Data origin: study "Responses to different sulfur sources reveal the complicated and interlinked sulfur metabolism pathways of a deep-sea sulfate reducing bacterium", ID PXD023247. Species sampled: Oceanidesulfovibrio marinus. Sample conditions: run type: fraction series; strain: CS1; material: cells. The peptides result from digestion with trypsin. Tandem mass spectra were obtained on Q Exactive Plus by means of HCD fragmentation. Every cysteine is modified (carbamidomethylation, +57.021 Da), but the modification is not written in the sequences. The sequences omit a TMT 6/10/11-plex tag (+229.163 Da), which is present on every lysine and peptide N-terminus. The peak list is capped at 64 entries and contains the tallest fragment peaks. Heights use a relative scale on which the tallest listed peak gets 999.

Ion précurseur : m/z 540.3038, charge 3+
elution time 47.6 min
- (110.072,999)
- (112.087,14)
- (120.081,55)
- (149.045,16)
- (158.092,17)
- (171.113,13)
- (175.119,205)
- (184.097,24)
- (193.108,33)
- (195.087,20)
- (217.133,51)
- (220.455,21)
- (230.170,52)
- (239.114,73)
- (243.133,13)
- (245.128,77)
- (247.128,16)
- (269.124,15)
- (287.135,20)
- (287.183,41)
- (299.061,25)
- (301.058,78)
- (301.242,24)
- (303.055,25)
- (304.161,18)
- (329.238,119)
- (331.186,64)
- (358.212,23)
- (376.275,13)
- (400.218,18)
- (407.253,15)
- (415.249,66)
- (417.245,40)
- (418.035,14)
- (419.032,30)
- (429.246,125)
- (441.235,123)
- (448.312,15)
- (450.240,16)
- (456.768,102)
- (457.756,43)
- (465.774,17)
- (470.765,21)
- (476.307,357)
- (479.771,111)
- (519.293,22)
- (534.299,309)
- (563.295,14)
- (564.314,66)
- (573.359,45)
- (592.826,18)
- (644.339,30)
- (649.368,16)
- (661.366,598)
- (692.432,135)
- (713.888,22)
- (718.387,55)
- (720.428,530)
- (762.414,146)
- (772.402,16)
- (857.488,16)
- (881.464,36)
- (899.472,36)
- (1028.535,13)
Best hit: VFPFHTPFIER
Reliability: 99%
Other candidates: none close
Monoisotopic mass: 1617.8870 Da
Error: +1.6 ppm
Backbone bonds with an ion: 10 of 10
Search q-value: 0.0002
Species: Oceanidesulfovibrio marinus
Order taken from the database: none
Fragment assignments: y1 +R 175.12, y2 +E 304.16, y3 +I 417.25, y4 +F 564.31, y5 +P 661.37, y5++ 331.19, y6 +T 762.41, y7 +H 899.47, y7++ 450.24, b1 +V 329.24, b2 +F 476.31, b3 +P 573.36, b4 +F 720.43, b5 +H 857.49, b5++ 429.25, b6++ +T 479.77, y1-NH3 158.09, y2-NH3 287.14, y3-NH3 400.22, y5-NH3 644.34, y7-H2O 881.46, y7-H2O++ 441.24, y8-H2O 1028.54, y9-H2O++ 563.30, b6-H2O++ 470.77, b7-H2O++ 519.29, b8-H2O++ 592.83, b9-H2O++ 649.37, b10-H2O++ 713.89, a1 301.24, a2 448.31, a4 692.43, parent-H2O+++ 534.30, int FP-CO 217.13, int HT 239.11, int IE 243.13, int FP 245.13, int PFI 358.21, immonium H 110.07, immonium R-NH3 112.09, immonium F 120.08, tag ion 230.17